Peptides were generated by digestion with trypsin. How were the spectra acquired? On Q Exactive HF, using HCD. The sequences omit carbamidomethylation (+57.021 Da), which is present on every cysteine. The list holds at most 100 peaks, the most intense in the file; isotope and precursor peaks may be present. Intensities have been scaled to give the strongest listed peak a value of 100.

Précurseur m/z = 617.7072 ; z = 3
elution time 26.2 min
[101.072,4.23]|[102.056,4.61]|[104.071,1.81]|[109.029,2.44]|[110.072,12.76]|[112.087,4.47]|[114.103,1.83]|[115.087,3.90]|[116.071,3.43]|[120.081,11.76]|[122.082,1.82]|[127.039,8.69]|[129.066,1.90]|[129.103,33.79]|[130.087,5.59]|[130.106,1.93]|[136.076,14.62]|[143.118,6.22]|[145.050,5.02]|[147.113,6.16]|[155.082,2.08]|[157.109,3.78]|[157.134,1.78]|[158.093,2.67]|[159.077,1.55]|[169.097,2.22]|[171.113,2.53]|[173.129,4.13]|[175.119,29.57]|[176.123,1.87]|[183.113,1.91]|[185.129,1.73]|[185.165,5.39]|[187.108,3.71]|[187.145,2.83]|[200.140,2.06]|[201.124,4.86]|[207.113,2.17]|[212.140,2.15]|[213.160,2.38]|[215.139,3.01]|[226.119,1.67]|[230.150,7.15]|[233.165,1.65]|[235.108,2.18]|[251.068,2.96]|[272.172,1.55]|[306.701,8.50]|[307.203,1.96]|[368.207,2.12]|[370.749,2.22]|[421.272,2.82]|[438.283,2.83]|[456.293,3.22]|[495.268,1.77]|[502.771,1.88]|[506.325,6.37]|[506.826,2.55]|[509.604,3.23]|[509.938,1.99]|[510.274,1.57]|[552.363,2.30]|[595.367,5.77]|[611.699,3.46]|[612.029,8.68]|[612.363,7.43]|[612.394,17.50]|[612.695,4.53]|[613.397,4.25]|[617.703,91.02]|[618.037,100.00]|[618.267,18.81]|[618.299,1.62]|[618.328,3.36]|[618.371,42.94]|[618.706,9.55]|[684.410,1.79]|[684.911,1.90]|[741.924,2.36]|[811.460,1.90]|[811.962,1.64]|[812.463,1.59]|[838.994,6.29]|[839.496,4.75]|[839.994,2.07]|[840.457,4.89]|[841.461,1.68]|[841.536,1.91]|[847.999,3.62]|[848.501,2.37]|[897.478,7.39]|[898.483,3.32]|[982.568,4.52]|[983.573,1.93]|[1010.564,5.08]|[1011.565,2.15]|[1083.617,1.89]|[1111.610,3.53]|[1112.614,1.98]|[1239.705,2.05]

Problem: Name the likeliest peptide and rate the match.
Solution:
1. VLRDNIQ(deam)GITKPAIRR [99%]

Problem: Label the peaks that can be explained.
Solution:
175.12 y1
612.39 y5
306.70 y5++
370.75 y6++
841.54 y7
421.27 y7++
506.33 y9++
684.41 y12++
741.92 y13++
213.16 b2
840.46 b7
897.48 b8
1010.56 b9
1111.61 b10
1239.71 b11
838.99 b15++
157.11 y1-H2O
158.09 y1-NH3
595.37 y5-NH3
811.46 y14-NH3++
185.17 a2
812.46 a7
982.57 a9
1083.62 a10
611.70 parent-H2O+++
612.03 parent-NH3+++
617.70 parent+++
438.28 internal PAIR
112.09 Imm-R-NH3
176.12 y1 isotope
307.20 y5++ isotope
506.83 y9++ isotope
612.36 parent-NH3+++ isotope
612.70 parent-NH3+++ 2nd isotope
613.40 y5 isotope
618.04 parent+++ isotope
684.91 y12++ isotope
811.96 y14-NH3++ isotope
839.50 b15++ isotope
839.99 b15++ 2nd isotope
841.46 b7 isotope
898.48 b8 isotope
983.57 a9 isotope
1011.57 b9 isotope
1112.61 b10 isotope

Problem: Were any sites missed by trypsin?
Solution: The number of missed sites is 2: after R3 and R15.